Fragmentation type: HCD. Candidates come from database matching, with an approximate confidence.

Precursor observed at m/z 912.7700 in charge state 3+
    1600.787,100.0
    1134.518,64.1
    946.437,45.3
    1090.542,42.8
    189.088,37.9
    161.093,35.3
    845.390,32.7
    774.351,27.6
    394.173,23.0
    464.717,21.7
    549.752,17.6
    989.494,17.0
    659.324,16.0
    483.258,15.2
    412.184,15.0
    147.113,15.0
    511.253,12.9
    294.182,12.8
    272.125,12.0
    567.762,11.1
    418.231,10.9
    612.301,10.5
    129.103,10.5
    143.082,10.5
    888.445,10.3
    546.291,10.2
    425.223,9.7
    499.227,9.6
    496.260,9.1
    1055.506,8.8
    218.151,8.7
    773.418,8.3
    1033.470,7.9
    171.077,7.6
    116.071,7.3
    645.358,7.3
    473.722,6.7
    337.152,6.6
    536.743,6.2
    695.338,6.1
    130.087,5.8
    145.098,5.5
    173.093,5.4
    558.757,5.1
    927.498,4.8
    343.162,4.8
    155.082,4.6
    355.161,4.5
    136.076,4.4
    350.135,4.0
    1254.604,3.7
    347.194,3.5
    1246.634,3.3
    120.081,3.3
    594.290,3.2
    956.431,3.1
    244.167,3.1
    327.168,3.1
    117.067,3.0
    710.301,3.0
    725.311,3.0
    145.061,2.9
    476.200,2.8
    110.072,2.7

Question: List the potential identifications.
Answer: YALRVELEDWNGRTSTADYAMFK
Posterior probability: 90%
Alternative assignments: nothing close

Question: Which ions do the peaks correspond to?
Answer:
mz,ion
147.113,y1 +K
294.182,y2 +F
425.223,y3 +M
496.260,y4 +A
659.324,y5 +Y
774.351,y6 +D
845.390,y7 +A
946.437,y8 +T
473.722,y8²⁺
1033.470,y9 +S
1134.518,y10 +T
567.762,y10²⁺
129.103,y1-H2O
130.087,y1-NH3
464.717,y8-H2O²⁺
558.757,y10-H2O²⁺
350.135,int. ADY
120.081,immonium F
136.076,immonium Y